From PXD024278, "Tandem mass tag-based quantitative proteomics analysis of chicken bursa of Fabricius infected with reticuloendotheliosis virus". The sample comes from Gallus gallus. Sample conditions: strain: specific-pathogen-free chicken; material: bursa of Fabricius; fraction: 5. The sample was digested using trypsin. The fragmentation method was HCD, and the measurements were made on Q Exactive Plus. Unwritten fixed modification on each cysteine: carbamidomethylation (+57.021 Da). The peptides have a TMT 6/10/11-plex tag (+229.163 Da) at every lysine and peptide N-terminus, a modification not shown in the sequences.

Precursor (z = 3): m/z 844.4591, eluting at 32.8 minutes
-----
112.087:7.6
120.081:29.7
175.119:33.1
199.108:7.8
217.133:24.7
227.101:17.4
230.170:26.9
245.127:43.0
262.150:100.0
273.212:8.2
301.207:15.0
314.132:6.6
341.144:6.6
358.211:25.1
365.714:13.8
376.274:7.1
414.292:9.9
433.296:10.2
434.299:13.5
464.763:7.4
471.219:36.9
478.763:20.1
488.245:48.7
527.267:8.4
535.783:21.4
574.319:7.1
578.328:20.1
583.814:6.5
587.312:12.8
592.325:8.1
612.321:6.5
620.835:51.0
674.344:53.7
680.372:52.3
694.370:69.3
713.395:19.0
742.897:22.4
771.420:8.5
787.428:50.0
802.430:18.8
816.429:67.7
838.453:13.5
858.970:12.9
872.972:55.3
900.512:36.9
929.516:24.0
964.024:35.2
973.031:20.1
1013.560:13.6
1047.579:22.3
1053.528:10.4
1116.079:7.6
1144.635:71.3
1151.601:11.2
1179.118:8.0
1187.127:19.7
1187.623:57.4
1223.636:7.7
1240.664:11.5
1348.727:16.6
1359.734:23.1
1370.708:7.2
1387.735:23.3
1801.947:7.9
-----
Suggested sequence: ALCRPENIGFPFLISVPESR, 0.99
Chemical formula: C112[13C]4H184N29[15N]O31S; Theoretical neutral mass: 2530.3569 Da; Mass error: -0.6 ppm; Matched intensity: 83%; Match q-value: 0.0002; Source protein: Ubiquitin carboxyl-terminal hydrolase 19 (USP19, A0A8V0ZMH9); Position in protein: 927-946; Residues the ladder does not order: P5-E6, P17-E18
Peak labels:
y1	175.12
y2	262.15
y4	488.25
y5	587.31
y6	674.34
y7	787.43
y8	900.51
y9	1047.58
y10	1144.64
y12	1348.73
y16	1801.95
y19²⁺	1116.08
b1	301.21
b2	414.29
b3	574.32
b4²⁺	365.71
b6²⁺	478.76
b7²⁺	535.78
b8²⁺	592.33
b9	1240.66
b9²⁺	620.84
b10	1387.74
b10²⁺	694.37
b11²⁺	742.90
b12²⁺	816.43
b13²⁺	872.97
b14²⁺	929.52
b15²⁺	973.03
b19²⁺	1179.12
y2-NH3	245.13
y4-NH3	471.22
b4-NH3	713.40
b7-NH3	1053.53
b7-NH3²⁺	527.27
b8-NH3²⁺	583.81
b9-NH3	1223.64
b9-NH3²⁺	612.32
b10-NH3	1370.71
b15-H2O²⁺	964.02
b16-H2O²⁺	1013.56
a1	273.21
a10	1359.73
prec-H2O³⁺	838.45
internal PE-CO	199.11
internal PE	227.10
internal PES	314.13
internal PEN	341.14
internal PFL	358.21
imm. R-NH3	112.09
imm. F	120.08
whole tag	230.17